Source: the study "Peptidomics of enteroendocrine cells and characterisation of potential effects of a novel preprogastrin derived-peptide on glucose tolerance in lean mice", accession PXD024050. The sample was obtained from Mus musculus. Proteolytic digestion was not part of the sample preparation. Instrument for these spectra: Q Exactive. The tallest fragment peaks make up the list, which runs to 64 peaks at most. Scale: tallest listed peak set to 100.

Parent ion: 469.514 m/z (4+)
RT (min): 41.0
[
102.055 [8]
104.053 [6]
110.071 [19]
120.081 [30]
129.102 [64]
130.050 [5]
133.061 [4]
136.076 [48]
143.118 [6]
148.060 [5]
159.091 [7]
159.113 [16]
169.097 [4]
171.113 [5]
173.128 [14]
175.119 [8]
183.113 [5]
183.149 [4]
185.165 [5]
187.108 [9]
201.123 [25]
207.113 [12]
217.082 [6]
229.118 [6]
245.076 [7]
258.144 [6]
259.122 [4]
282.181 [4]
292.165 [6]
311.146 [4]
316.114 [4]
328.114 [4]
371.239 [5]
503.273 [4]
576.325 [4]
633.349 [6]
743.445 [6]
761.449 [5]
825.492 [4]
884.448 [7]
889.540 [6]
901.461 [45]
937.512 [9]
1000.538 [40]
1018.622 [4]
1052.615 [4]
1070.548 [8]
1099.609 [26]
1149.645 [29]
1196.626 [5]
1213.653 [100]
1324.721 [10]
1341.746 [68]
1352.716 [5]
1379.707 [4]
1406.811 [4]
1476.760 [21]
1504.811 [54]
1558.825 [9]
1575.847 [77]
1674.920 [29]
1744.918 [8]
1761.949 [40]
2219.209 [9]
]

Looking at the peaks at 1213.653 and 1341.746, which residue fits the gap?
The spacing of 128.093 matches lysine (K), whose residue mass is 128.095.

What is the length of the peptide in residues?
A total of 17 residues.

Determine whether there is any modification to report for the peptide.
No, nothing to report.

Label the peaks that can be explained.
{"y1 +R": 175.119, "y4 +AAW": 503.273, "y9": 1000.538, "y10 +V": 1099.609, "y11 +N": 1213.653, "y12 +K": 1341.746, "y13 +Y": 1504.811, "y14 +A": 1575.847, "y15 +V": 1674.920, "y16 +S": 1761.949, "b2 +LS": 201.123, "y8-NH3": 884.448, "y11-NH3": 1196.626, "y12-NH3": 1324.721, "y14-NH3": 1558.825, "y16-NH3": 1744.918, "b2-H2O": 183.113, "b3-H2O": 282.181, "a2": 173.128, "internal VA-CO": 143.118, "internal SV-CO": 159.113, "internal SV-H2O": 169.097, "internal VA": 171.113, "internal SV": 187.108, "internal SVA": 258.144, "internal YK": 292.165, "Imm-Y": 136.076, "Imm-W": 159.091}

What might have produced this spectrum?
* LSVAYKNVVGGQRAAWR (prob. 0.99)

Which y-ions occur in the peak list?
y1, y4, y9, y10, y11, y12, y13, y14, y15 and y16.

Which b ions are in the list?
b2.

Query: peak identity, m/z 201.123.
The signal at m/z 201.123 is annotated b2: the first 2 residues (LS), charge 1+.